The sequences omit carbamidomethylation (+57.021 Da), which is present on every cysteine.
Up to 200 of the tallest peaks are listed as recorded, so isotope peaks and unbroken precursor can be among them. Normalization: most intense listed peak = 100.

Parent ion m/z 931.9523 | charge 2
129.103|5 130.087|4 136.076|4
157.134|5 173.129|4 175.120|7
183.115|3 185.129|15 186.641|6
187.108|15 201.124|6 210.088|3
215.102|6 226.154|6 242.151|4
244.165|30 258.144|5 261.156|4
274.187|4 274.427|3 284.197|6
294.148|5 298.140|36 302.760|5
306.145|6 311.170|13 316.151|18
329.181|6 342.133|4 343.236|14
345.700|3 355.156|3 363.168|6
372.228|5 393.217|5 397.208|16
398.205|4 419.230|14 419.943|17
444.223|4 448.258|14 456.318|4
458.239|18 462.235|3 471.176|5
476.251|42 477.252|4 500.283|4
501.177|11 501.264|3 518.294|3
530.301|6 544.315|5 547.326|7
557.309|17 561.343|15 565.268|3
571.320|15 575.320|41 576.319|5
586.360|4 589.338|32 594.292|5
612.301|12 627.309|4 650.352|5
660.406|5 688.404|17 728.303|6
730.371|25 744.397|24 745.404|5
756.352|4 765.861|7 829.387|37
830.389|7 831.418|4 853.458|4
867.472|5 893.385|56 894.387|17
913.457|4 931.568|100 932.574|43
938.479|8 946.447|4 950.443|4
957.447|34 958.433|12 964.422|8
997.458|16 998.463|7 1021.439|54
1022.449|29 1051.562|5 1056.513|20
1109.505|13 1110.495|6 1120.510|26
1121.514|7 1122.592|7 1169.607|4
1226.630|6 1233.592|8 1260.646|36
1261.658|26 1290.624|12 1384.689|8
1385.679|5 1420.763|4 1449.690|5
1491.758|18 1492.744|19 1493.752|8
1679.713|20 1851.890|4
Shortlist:
#1 DVTVGTGLVGAPACGDVM[+15.9949]K (confidence 99%)
PTMs: oxidation on M18
Molecular formula: C77H131N21O28S2
Precursor error: -0.7 ppm
Share of listed intensity explained: 34%
From protein: Iron-sulfur cluster assembly enzyme IscU (IscU, Q9VHK6)
Organism: Drosophila melanogaster
Order taken from the database: D1-V2, V4-T6, P12-C14, G15-D16, M18-K19
Assigned peaks: 129.103 y1-H2O, 130.087 y1-NH3, 187.108 a2, 215.102 b2, 258.144 internal TVG, 294.148 y2, 298.140 b3-H2O, 316.151 b3, 329.181 internal GTGL, 393.217 y3, 397.208 b4-H2O, 501.177 internal PACGD, 501.264 y5-CH4SO, 565.268 y5, 612.301 b7-H2O, 765.861 y16-NH3(2+), 829.387 y8-CH4SO, 830.389 y8-CH4SO 13C, 893.385 y8, 894.387 y8 13C, 957.447 y10-CH4SO, 964.422 y9, 1021.439 y10, 1022.449 y10 13C, 1056.513 y11-CH4SO, 1120.510 y11, 1121.514 y11 13C, 1233.592 y12, 1290.624 y13, 1384.689 y15-CH4SO

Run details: The biological source of the sample is Drosophila melanogaster. Sample conditions: material: flight muscle. Protein cleavage by trypsin. Peptides were fragmented with HCD and the spectra were recorded on Q Exactive HF.